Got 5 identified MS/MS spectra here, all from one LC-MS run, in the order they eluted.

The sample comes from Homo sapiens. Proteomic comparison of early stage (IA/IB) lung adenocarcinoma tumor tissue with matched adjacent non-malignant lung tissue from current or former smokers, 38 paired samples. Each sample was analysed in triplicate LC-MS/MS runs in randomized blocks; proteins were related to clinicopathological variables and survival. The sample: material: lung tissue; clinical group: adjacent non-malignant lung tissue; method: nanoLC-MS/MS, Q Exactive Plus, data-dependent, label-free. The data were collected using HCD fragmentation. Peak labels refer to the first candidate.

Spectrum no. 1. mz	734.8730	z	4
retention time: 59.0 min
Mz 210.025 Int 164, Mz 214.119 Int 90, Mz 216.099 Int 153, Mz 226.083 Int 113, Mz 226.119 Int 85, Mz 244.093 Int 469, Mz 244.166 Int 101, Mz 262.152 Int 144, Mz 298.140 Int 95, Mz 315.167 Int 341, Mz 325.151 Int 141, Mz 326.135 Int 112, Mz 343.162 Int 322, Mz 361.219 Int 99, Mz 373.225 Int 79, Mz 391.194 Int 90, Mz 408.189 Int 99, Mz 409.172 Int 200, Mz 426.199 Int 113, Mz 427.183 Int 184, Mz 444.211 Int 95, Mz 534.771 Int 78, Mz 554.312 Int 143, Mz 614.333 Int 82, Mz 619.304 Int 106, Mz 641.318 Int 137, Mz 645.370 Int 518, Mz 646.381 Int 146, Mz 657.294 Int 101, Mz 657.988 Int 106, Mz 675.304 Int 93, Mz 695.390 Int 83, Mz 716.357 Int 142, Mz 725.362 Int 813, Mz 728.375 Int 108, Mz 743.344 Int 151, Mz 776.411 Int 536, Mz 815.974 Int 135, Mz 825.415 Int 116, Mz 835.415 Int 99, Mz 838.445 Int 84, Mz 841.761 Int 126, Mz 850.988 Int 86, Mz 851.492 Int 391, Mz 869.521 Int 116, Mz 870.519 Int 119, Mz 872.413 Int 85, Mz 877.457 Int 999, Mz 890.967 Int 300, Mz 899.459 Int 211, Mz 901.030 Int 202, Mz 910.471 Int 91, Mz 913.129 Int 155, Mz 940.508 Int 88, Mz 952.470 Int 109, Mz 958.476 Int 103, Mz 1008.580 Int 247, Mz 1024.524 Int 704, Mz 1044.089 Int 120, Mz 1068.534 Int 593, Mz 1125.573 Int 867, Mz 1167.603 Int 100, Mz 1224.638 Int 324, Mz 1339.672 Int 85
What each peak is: y2 = 262.15, y3 = 361.22, y6 = 645.37, y7 = 776.41, y8 = 877.46, y9 = 1024.52, y10 = 1125.57, y11 = 1224.64, y12 = 1339.67, b3 = 244.09, b4 = 343.16, b6 = 619.30, y13-H2O(2+) = 725.36, b3-H2O = 226.08, b4-H2O = 325.15, a3 = 216.10, a4 = 315.17, int(QDVT) = 444.21
Proposed sequence: DAGVYLLYSQVLFQDVTFTMGQVVSR
Reliability: probable, 90%
Molecular formula: C134H206N32O40S | Mass error: -5.5 ppm | Organism: Homo sapiens

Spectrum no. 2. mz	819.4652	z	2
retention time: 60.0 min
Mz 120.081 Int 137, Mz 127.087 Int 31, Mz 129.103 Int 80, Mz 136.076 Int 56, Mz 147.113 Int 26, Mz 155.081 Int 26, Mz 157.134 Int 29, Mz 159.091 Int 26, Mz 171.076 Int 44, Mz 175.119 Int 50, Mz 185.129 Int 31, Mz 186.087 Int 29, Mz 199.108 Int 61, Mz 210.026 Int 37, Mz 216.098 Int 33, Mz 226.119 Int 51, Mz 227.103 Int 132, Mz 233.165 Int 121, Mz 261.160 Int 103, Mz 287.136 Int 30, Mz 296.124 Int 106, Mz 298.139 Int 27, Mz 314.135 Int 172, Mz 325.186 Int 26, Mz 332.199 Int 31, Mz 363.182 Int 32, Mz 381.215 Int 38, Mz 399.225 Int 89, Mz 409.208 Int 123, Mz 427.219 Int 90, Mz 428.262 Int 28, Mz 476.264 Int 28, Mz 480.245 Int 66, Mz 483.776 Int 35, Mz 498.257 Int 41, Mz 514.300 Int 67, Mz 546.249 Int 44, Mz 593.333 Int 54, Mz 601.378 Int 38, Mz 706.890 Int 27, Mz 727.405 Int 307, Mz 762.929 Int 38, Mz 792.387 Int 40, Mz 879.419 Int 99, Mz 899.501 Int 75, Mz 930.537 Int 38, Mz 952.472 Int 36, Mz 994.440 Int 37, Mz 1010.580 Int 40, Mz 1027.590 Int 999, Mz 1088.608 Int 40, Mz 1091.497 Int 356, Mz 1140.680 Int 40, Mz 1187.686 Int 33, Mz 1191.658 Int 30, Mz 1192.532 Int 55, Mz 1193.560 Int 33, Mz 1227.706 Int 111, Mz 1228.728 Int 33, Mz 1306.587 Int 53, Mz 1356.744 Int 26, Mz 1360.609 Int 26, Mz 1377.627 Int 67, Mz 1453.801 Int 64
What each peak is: y1 = 147.11, y5 = 601.38, y8 = 930.54, y9 = 1027.59, y9(2+) = 514.30, y10 = 1140.68, y11 = 1227.71, y12 = 1356.74, y13 = 1453.80, y13(2+) = 727.41, y14(2+) = 762.93, b2 = 185.13, b5 = 498.26, y1-H2O = 129.10, b5-H2O = 480.25, b6-H2O = 593.33, a2 = 157.13, int(PE-CO) = 199.11, int(PE) = 227.10, int(PES-H2O) = 296.12, int(APE) = 298.14, int(PES) = 314.14, int(PESI) = 427.22
Proposed sequence: IAPESIPSLEALNRK
Reliability: confident, 99%
Molecular formula: C72H124N20O23 | Mass error: +0.6 ppm

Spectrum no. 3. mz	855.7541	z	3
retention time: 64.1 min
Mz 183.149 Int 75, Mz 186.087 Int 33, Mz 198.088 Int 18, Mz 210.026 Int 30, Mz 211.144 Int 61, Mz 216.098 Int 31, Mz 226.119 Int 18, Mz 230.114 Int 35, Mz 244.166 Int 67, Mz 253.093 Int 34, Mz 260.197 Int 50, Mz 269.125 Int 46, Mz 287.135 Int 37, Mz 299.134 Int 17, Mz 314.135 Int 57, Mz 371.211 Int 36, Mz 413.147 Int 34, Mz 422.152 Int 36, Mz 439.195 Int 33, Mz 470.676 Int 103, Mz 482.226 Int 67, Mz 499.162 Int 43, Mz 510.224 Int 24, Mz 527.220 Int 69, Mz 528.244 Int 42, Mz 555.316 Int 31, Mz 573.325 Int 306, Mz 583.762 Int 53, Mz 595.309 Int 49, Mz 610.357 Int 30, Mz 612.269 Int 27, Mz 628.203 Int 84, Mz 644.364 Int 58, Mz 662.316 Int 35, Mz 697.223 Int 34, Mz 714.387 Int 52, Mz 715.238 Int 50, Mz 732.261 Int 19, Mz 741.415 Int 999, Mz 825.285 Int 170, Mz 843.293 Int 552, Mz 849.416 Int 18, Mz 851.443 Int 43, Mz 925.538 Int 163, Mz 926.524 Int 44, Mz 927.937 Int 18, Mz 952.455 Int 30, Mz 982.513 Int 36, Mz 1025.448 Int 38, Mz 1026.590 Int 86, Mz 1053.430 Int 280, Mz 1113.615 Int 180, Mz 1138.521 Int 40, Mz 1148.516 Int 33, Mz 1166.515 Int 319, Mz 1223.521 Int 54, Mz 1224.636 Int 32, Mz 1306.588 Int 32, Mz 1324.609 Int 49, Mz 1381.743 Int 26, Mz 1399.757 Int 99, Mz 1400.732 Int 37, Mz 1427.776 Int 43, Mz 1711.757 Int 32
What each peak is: y2 = 260.20, y5 = 573.33, y6 = 644.36, y7 = 741.42, y7(2+) = 371.21, y9 = 925.54, y10 = 1026.59, y11 = 1113.62, y14 = 1399.76, b2 = 253.09, b4 = 499.16, b5 = 628.20, b6 = 715.24, b7 = 843.29, b7(2+) = 422.15, b8(2+) = 470.68, b9 = 1053.43, b9(2+) = 527.22, b10 = 1166.52, b10(2+) = 583.76, b11(2+) = 612.27, b16 = 1711.76, y5-H2O = 555.32, y12-NH3 = 1224.64, y14-H2O = 1381.74, b6-H2O = 697.22, b7-H2O = 825.29, b7-H2O(2+) = 413.15, b10-H2O = 1148.52, b12-H2O = 1306.59, b18-H2O(2+) = 952.46, a10 = 1138.52, int(PL-CO) = 183.15, int(SQ-H2O) = 198.09, int(PL) = 211.14, int(SQ) = 216.10, int(QP) = 226.12, int(TQ) = 230.11, int(GTQ-H2O) = 269.13, int(GTQ) = 287.14, int(PTD) = 314.14, int(PAPTD) = 482.23, int(PAPTDL) = 595.31, int(PLIGTQ) = 610.36
Proposed sequence: HDDMESQPLIGTQSTAIPAPTDLK
Reliability: confident, 99%
Molecular formula: C109H177N29O40S | Mass error: -0.9 ppm | Organism: Homo sapiens

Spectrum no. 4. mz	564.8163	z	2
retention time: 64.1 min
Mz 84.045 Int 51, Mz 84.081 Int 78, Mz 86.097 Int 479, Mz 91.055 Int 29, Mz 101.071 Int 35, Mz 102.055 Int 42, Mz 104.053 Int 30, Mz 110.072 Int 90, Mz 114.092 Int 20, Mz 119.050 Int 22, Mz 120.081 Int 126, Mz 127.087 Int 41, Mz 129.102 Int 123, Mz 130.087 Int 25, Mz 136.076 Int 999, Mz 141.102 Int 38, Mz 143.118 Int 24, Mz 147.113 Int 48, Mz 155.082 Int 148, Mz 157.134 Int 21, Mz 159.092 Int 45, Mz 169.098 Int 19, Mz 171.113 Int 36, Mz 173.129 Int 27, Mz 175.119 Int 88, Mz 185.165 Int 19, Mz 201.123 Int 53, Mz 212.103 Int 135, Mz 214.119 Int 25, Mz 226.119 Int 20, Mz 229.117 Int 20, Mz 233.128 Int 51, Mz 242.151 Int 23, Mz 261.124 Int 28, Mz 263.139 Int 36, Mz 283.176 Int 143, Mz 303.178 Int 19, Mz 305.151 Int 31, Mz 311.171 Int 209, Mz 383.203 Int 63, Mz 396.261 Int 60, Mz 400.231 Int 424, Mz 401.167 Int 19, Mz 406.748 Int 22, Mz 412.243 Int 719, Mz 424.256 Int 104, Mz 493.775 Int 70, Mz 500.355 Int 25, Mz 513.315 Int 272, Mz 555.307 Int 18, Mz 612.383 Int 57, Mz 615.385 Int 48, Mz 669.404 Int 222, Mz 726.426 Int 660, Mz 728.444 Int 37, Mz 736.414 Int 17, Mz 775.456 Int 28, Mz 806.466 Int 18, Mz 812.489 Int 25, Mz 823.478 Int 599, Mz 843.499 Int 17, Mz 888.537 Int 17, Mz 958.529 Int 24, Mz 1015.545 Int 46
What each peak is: y1 = 175.12, y3 = 303.18, y4 = 400.23, y5 = 513.32, y6 = 612.38, y7 = 669.40, y8 = 726.43, y9 = 823.48, y9(2+) = 412.24, y10(2+) = 493.78, y4-NH3 = 383.20, int(PG-CO) = 127.09, int(PG) = 155.08, int(PGG) = 212.10, int(GGV) = 214.12, int(PGA) = 226.12, int(YP-CO) = 233.13, int(YP) = 261.12, int(PGGV) = 311.17, int(PGGVL) = 424.26, imm. L/I = 86.10, imm. Y = 136.08
Proposed sequence: [Carbamyl]-VYPGGVLPGAR
Reliability: probable, 90%
Molecular formula: C51H81N15O14 | Mass error: +8.2 ppm | Organism: Homo sapiens

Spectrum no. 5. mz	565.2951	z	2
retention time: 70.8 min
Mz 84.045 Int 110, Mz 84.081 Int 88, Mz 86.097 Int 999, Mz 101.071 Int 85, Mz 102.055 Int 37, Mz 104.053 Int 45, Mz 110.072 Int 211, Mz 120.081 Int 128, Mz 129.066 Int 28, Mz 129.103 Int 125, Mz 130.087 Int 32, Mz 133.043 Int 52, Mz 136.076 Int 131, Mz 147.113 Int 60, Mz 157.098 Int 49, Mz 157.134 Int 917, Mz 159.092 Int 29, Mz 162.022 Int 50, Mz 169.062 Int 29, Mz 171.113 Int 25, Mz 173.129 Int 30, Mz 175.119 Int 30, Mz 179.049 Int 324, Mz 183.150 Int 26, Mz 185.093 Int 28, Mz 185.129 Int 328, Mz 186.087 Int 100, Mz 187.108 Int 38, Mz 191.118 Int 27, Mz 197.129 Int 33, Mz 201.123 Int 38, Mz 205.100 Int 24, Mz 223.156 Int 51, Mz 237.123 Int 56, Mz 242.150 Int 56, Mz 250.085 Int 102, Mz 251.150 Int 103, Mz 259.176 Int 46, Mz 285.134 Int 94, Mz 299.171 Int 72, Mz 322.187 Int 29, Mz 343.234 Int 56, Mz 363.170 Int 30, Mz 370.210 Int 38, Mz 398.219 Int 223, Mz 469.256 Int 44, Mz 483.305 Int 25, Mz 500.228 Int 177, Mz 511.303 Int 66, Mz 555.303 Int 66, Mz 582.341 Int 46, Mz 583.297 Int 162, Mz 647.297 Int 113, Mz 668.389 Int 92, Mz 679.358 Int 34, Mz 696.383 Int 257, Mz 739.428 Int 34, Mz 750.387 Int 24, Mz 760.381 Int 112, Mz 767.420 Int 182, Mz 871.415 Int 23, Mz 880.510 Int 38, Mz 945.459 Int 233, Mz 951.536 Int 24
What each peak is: y1 = 179.05, y2 = 250.09, y3 = 363.17, y4 = 500.23, y5 = 647.30, y6 = 760.38, y8 = 945.46, b2 = 185.13, b3 = 242.15, b4 = 370.21, b7 = 767.42, b8 = 880.51, b9 = 951.54, y7-NH3 = 871.42, b7-NH3 = 750.39, a2 = 157.13, a7 = 739.43, int(LG) = 171.11, int(GQ) = 186.09, int(HI-CO) = 223.16, int(HI) = 251.15, int(FH) = 285.13, int(LGQ) = 299.17, int(HIA) = 322.19, int(LFH) = 398.22, int(FHIA) = 469.26, int(LFHI) = 511.30, imm. Q-NH3 = 84.05, imm. L/I = 86.10, imm. Q = 101.07, imm. H = 110.07, imm. F = 120.08, imm. C(cam) = 133.04
Proposed sequence: ALGQLFHIAC[Carbamidomethyl]
Reliability: confident, 99%
Molecular formula: C51H80N14O13S | Mass error: +0.6 ppm | Organism: Homo sapiens